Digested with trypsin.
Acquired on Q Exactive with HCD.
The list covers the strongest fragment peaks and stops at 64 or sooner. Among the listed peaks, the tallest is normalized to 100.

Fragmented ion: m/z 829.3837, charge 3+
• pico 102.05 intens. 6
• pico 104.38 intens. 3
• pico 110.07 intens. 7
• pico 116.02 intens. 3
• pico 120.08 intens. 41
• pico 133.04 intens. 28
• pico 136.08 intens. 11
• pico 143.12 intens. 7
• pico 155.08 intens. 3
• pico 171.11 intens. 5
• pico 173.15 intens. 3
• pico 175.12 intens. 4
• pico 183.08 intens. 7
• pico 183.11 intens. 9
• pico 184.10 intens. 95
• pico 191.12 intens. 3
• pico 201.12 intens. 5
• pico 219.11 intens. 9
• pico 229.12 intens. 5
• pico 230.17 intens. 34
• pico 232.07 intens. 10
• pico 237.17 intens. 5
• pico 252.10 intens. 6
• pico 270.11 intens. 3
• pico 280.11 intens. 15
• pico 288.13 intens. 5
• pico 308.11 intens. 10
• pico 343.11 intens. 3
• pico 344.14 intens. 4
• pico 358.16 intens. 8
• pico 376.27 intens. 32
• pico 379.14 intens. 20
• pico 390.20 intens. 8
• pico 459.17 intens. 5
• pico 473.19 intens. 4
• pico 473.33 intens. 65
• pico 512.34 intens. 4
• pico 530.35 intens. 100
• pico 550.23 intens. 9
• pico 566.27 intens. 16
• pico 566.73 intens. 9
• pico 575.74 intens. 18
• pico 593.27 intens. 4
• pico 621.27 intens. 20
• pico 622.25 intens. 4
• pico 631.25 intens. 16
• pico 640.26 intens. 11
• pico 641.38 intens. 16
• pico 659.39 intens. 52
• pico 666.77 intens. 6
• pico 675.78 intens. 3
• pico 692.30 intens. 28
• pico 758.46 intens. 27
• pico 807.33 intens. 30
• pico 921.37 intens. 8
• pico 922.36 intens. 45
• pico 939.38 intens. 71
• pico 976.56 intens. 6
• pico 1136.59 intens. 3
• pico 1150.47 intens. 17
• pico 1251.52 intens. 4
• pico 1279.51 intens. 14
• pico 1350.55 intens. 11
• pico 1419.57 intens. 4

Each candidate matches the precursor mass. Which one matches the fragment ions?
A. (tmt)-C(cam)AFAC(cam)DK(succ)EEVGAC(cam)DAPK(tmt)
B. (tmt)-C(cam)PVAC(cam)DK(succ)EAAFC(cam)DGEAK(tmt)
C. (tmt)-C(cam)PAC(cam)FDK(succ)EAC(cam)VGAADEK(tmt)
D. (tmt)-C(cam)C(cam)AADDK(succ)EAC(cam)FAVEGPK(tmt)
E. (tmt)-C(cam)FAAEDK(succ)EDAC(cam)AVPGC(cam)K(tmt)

Which one? D, (tmt)-C(cam)C(cam)AADDK(succ)EAC(cam)FAVEGPK(tmt). Matched b and y ion counts: 5 for A, 2 for B, 2 for C, 20 for D and 2 for E.

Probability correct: 0.90
Ions assigned: 102.05 [Imm-E], 120.08 [Imm-F], 133.04 [Imm-C(cam)], 143.12 [AV-CO internal], 155.08 [GP internal], 171.11 [AV internal], 191.12 [FA-CO internal], 201.12 [VE-CO internal], 219.11 [FA internal], 229.12 [VE internal], 230.17 [whole tag], 232.07 [C(cam)A internal], 237.17 [y2 2+], 280.11 [C(cam)F-CO internal], 308.11 [C(cam)F internal], 344.14 [DK(succ) internal], 358.16 [K(succ)E internal], 376.27 [y1], 379.14 [AC(cam)F internal], 390.20 [b1], 459.17 [DDK(succ) internal], 473.19 [DK(succ)E internal], 473.33 [y2], 512.34 [y3-H2O], 530.35 [y3], 550.23 [b2], 566.73 [b7-H2O 2+], 575.74 [b7 2+], 593.27 [a3], 621.27 [b3], 631.25 [b8-H2O 2+], 640.26 [b8 2+], 641.38 [y4-H2O], 659.39 [y4], 666.77 [b9-H2O 2+], 675.78 [b9 2+], 692.30 [b4], 758.46 [y5], 807.33 [b5], 922.36 [b6], 976.56 [y7], 1136.59 [y8], 1150.47 [b7], 1251.52 [a8], 1279.51 [b8], 1350.55 [b9]